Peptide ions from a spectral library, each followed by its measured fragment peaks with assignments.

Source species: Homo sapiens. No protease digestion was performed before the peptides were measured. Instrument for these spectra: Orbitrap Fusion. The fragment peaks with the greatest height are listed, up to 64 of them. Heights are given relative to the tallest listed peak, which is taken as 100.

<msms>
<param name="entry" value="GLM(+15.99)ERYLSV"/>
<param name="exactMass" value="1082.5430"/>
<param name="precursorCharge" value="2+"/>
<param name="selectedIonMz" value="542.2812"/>
<mz_values>84.081 86.097 118.087 129.103 132.103 136.077 143.119 157.135 159.114 171.114 173.130 173.485 187.109 205.120 249.161 318.205 352.164 369.687 440.228 454.689 469.746 539.300 568.261 603.299 637.372 674.369 681.342 702.363 709.340 738.367 748.401 750.384 766.359 766.416 787.452 796.372 815.449 849.456 851.453 853.391 864.364 879.447 902.475 913.454 936.373 948.470 966.479 1065.552 1083.429 1083.562</mz_values>
<intensity_values>1 16 7 1 1 4 13 1 3 4 1 6 1 18 1 1 1 2 3 1 2 3 1 4 2 3 2 2 1 2 1 1 4 7 6 2 5 9 15 1 1 39 1 20 2 5 26 9 12 100</intensity_values>
<assignment>"" "imm L/I" "y1" "" "" "imm Y" "a2" "" "" "b2" "" "" "y2-H2O" "y2" "" "y3" "" "" "b7^2" "" "" "b5-CH4SO" "" "b5" "y5" "" "" "b6-CH4SO" "" "a6" "y6-H2O" "" "b6" "y6" "" "" "b7-CH4SO" "y7-CH4SO" "a7" "" "" "b7" "b8-CH4SO" "y7" "" "b8-H2O" "b8" "" "" "p"</assignment>
</msms>
Confidence in the match: very strong